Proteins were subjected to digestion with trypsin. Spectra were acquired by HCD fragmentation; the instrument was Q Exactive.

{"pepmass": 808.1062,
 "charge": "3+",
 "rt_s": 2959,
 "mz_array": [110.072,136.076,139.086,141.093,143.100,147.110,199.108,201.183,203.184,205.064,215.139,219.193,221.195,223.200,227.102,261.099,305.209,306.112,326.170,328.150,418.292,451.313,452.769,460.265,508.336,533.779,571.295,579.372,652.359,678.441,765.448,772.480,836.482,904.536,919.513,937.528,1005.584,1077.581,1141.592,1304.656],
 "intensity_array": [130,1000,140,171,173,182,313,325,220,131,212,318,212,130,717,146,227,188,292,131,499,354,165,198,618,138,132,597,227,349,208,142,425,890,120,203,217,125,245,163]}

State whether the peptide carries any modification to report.
Yep: an iTRAQ 8-plex tag on the N-terminus, oxidation on M3, oxidation on M7 and an iTRAQ 8-plex tag on K17.

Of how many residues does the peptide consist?
It has 17 residues.

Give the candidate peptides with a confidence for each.
1) (itraq8)-ISM(ox)LATM(ox)GYITPEVAGK(itraq8): 99%

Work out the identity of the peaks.
451.313 is y1, 508.336 is y2, 579.372 is y3, 678.441 is y4, 904.536 is y6, 452.769 is y6(2+), 1005.584 is y7, 418.292 is b1, 652.359 is b3, 765.448 is b4, 836.482 is b5, 937.528 is b6, 1141.592 is b8, 1304.656 is b9, 772.480 is b5-CH4SO, 919.513 is b6-H2O, 1077.581 is b8-CH4SO, 199.108 is internal TP, 205.064 is internal M(ox)G, 215.139 is internal IT, 227.102 is internal PE, 306.112 is internal TM(ox)G, 326.170 is internal PEV, 328.150 is internal TPE, 136.076 is imm. Y, 305.209 is cleaved tag